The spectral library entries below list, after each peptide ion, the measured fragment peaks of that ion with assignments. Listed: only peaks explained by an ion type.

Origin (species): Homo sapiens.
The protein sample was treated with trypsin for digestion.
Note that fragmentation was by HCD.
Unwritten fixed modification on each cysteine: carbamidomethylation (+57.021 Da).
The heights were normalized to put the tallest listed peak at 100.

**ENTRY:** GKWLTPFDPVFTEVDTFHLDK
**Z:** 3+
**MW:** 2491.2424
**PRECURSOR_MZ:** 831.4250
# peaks
360.16 <100> [int(PFD)]
586.34 <77> [b5]
129.10 <68> [y1-H2O]
875.43 <65> [y7]
974.50 <62> [y8]
485.29 <58> [b4]
760.40 <57> [y6]
568.33 <49> [b5-H2O]
186.12 <48> [b2]
954.47 <47> [y16²⁺ M+1]
1204.59 <44> [y10]
1103.55 <38> [y9]
120.08 <37> [Imm-F]
512.28 <35> [y4]
1351.66 <34> [y11]
461.21 <34> [int(TPFD)]
953.97 <32> [y16²⁺]
945.49 <31> [b8]
556.28 <30> [int(PFDPV)]
1141.62 <28> [b10]
375.23 <28> [y3]
372.20 <27> [b3]
1004.49 <26> [y17²⁺]
1547.79 <25> [y13]
262.14 <24> [y2]
703.35 <22> [int(PFDPVF)]
401.22 <20> [int(WLT)]
659.36 <19> [y5]
159.09 <19> [Imm-W]
300.17 <18> [int(WL)]
774.39 <17> [y13²⁺]
197.13 <17> [int(PV)]
169.13 <16> [int(PV-CO)]
169.10 <14> [b2-NH3]
147.11 <14> [y1]
330.17 <13> [int(TEV)]
354.19 <11> [b3-H2O]
272.18 <11> [int(WL-CO)]
927.48 <11> [b8-H2O]
130.09 <11> [y1-NH3]
231.10 <10> [int(TE)]
574.29 <10> [int(PVFTE)]
312.16 <10> [int(DPV)]
Est. probability: 99%